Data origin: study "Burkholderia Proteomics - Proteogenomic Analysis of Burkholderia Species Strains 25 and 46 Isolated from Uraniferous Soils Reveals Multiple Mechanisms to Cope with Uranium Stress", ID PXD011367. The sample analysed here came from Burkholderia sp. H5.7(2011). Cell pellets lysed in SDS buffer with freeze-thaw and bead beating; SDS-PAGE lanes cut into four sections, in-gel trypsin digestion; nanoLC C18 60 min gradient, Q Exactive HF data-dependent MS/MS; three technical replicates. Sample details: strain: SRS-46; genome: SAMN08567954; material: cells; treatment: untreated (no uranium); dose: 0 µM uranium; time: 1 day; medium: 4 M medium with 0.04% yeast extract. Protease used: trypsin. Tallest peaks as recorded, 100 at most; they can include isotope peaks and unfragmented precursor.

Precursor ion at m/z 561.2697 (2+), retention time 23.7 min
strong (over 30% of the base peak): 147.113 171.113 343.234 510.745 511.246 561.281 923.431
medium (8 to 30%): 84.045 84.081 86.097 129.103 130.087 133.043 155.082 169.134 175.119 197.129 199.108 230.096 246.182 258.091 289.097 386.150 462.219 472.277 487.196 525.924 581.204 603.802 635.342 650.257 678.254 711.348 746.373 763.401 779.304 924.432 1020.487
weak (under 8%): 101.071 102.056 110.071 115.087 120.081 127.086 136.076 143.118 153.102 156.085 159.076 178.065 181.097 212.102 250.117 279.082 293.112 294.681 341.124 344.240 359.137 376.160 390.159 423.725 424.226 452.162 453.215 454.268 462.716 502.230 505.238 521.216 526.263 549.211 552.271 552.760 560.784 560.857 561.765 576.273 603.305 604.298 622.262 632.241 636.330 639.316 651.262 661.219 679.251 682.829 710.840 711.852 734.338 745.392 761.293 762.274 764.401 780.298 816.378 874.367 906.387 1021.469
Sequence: TPC[+57.0215]QYEPVK [confident]
Elemental formula: C49H76N12O16S
Calculated monoisotopic mass: 1120.5223 Da
Cleavages seen: 8 of 8
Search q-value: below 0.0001
Precursor neutral mass: 1120.525 Da
Order not fixed by the main ion series: none
Peak labels: 510.745 y8 2+; 343.234 y3; 147.113 y1; 923.431 y7; 171.113 a2; 511.246 y8 2+ M+1; 129.103 y1-H2O; 130.087 y1-NH3; 779.304 b6; 763.401 y6; 635.342 y5; 678.254 PC[+57.0215]QYE internal; 133.043 immonium C(cam); 84.081 immonium K-NH3; 258.091 PC[+57.0215] internal; 199.108 b2; 924.432 y7 M+1; 746.373 y6-NH3; 386.150 PC[+57.0215]Q internal; 289.097 C[+57.0215]Q internal; 169.134 PV-CO internal; 462.219 y7 2+; 650.257 b5; 1020.487 y8; 197.129 PV internal; 84.045 immonium E-H2O; 246.182 y2; 472.277 y4; 581.204 C[+57.0215]QYE internal; 487.196 b4; 230.096 PC[+57.0215]-CO internal; 761.293 b6-H2O; 136.076 immonium Y; 454.268 y4-H2O; 102.056 immonium E; 452.162 C[+57.0215]QY internal; 764.401 y6 M+1; 745.392 y6-H2O; 502.230 y8-NH3 2+; 549.211 PC[+57.0215]QY internal; 344.240 y3 M+1; 101.071 immonium Q; 679.251 PC[+57.0215]QYE internal M+1; 453.215 y7-H2O 2+; 181.097 b2-H2O; 462.716 y7 2+ M+1; 552.760 prec-NH3 2+; 359.137 b3; 762.274 b6-NH3; 622.262 a5; 293.112 YE internal; 651.262 b5 M+1